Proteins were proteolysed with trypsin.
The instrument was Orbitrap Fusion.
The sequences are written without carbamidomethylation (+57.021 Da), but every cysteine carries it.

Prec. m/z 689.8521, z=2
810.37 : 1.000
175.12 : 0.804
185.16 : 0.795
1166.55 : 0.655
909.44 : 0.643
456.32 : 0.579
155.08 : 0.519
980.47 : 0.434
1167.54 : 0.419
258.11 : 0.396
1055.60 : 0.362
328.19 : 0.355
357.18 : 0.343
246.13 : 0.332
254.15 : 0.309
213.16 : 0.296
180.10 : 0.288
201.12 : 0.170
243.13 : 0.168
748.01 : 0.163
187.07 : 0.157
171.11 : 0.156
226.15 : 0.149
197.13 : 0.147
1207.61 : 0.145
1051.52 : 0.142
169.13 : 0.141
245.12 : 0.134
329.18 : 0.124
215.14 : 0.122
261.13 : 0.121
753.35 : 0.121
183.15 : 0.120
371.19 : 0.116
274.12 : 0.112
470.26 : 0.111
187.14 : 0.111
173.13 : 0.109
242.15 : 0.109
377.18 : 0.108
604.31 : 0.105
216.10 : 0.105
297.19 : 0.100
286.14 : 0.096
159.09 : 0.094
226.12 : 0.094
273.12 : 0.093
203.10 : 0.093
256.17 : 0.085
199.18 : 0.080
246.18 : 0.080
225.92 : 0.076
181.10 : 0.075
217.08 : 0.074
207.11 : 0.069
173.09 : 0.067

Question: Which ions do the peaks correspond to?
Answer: y1 +R 175.12; y3 +SD 377.18; y7 753.35; y8 +G 810.37; y9 +V 909.44; y10 +A 980.47; y11 +A 1051.52; y12 +D 1166.55; b2 +VI 213.16; b3 +D 328.19; b5 +AA 470.26; y2-NH3 273.12; a2 185.16; int. AV 171.11; int. DA 187.07; int. AAV 242.15; int. DAA 258.11; int. DAAV 357.18; int. IDAA 371.19

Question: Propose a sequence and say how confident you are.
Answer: VIDAAVGSFAASDR 0.99

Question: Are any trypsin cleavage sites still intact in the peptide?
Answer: None.